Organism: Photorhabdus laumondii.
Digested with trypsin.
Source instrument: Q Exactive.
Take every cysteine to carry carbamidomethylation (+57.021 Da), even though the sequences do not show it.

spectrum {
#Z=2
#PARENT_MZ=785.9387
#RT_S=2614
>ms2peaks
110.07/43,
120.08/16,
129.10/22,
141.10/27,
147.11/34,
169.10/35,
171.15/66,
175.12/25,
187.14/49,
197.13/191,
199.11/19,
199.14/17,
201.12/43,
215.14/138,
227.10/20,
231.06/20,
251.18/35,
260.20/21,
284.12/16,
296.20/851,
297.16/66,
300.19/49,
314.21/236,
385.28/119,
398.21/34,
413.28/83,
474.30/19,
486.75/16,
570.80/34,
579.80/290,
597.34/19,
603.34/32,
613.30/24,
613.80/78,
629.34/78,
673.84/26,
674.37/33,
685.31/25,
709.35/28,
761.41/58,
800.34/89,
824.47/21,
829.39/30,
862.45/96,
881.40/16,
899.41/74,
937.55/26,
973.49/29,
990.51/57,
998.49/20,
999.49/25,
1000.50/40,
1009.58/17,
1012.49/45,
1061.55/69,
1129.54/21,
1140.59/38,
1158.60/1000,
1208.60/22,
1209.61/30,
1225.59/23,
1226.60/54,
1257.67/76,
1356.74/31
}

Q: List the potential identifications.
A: LTVVPAQTSAEDVLK, very strong, 99%

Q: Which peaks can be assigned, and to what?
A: y1-H2O = 129.10; int PA-CO = 141.10; y1 = 147.11; int PA = 169.10; int VV-CO = 171.15; a2 = 187.14; b2-H2O = 197.13; int VV = 199.14; int TV = 201.12; b2 = 215.14; y2 = 260.20; b3-H2O = 296.20; int PAQ = 297.16; int TVV = 300.19; b3 = 314.21; a4 = 385.28; int PAQT = 398.21; b4 = 413.28; y4 = 474.30; y9-H2O++ = 486.75; y11-H2O++ = 570.80; y11++ = 579.80; y5 = 603.34; y12++ = 629.34; y6 = 674.37; y7 = 761.41; y8 = 862.45; y9-NH3 = 973.49; y9 = 990.51; y10 = 1061.55; y11-H2O = 1140.59; y11 = 1158.60; y12 = 1257.67; y13 = 1356.74

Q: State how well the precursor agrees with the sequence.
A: That is an error of +0.9 ppm, since the calculated m/z is 785.9380.

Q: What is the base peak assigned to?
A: The peak at m/z 1158.60 is the ion y11, which here means the last 11 residues (PAQTSAEDVLK), charge 1+.